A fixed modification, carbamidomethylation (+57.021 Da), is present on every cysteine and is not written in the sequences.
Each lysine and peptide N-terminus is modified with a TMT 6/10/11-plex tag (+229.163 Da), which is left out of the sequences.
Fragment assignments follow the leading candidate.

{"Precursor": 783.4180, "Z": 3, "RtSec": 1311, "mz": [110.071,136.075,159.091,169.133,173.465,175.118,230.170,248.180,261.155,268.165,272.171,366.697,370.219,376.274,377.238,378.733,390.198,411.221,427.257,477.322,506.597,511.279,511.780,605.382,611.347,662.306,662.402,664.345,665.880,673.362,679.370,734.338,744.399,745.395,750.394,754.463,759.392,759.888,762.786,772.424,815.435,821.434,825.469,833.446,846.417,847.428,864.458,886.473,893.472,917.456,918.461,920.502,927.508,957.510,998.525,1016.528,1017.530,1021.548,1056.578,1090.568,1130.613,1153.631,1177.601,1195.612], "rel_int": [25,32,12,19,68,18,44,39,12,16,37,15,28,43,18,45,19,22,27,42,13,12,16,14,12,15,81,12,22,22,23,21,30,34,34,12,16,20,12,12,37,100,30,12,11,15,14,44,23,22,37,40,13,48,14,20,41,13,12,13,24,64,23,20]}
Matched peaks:
y1 +R: 175.118
y2 +P: 272.171
y6: 673.362
y7 +A: 744.399
y8 +A: 815.435
y9 +A: 886.473
y10 +A: 957.510
y11 +V: 1056.578
y12 +P: 1153.631
y14++ +SS: 664.345
b1 +F: 377.238
b5: 750.394
b6 +A: 821.434
b7 +V: 920.502
b8 +T: 1021.548
b10 +SS: 1195.612
b9-H2O: 1090.568
b10-H2O: 1177.601
int(PVA): 268.165
intact tag: 230.170
Sequence: FSQSAAVTSSPVAAAASQSVPR (confidence 99%)
Molecular formula: C98[13C]4H167N28[15N]O34
Backbone bonds with an ion: 14 of 21
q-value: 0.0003
Protein match: cAMP-dependent protein kinase (CTHT_0023760, G0S518)
Species: Chaetomium thermophilum
Neutral mass: 2347.232 Da
Order not shown by the fragments: S2-A5, S17-V20

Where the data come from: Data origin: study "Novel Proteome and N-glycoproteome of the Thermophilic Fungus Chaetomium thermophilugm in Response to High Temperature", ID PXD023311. Material from Thermochaetoides thermophila was analysed. Protease for the digest: trypsin. Precursors were fragmented using HCD; instrument: Q Exactive Plus.